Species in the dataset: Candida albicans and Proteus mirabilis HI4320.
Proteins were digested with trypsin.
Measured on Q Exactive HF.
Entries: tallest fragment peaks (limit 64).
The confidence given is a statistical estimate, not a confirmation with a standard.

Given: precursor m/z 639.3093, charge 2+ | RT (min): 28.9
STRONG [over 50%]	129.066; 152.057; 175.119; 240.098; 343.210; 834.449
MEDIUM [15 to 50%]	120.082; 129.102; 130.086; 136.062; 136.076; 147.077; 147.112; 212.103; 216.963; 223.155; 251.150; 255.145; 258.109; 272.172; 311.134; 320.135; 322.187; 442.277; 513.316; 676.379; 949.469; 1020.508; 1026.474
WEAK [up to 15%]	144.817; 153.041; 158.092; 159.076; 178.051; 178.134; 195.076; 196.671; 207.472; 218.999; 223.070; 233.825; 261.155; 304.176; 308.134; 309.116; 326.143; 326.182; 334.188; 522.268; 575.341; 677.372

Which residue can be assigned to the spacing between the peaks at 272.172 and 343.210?
The observed gap, 71.038, agrees with the residue mass of alanine (A), 71.037.

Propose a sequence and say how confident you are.
EQADGTYAVAPR
Certainty: high

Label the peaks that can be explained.
240.098 (b(2)-H2O) | 175.119 (y(1)) | 834.449 (y(8)) | 343.210 (y(3)) | 513.316 (y(5)) | 255.145 (y(2)-NH3) | 1020.508 (y(10)) | 676.379 (y(6)) | 949.469 (y(9)) | 272.172 (y(2)) | 442.277 (y(4)) | 311.134 (b(3)-H2O) | 258.109 (b(2)) | 136.076 (imm Y) | 326.182 (y(3)-NH3) | 158.092 (y(1)-NH3) | 159.076 (int(GT))

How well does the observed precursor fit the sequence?
The calculated value is m/z 639.3097, and the resulting error is -0.6 ppm.